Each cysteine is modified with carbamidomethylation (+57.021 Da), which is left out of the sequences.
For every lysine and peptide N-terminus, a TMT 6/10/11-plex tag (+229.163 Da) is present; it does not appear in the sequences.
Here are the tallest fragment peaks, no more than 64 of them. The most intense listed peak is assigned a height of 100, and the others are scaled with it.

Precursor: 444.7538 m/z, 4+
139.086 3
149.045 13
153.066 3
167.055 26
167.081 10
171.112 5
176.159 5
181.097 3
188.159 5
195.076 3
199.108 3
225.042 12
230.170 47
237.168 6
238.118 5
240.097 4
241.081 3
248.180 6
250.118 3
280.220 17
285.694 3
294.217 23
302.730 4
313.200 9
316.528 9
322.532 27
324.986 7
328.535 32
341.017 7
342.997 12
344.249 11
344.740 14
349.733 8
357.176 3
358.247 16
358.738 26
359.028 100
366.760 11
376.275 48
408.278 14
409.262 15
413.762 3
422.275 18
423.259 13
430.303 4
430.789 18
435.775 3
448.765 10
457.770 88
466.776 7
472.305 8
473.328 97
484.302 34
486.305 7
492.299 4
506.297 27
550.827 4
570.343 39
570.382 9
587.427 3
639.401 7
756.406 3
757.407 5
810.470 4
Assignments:
376.28 → y1+
473.33 → y2+
237.17 → y2++
570.38 → y3+
285.69 → y3++
587.43 → b1+
294.22 → b1++
358.74 → b2++
423.26 → b3++
349.73 → b2-H2O++
457.77 → b4-H3PO4++
506.30 → b5-H3PO4++
230.17 → tag ion
Possible identities:
1) KEES[Phospho]PPPPK (99%)
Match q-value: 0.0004
Species: Homo sapiens
Residues the ladder does not order: S4-P6

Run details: Species sampled: Homo sapiens. Sample details: strain: KKU-213; material: biliary tract cancer cells; extract: IMAC phosphopeptide enrichment. Digested with trypsin. Instrument: Q Exactive.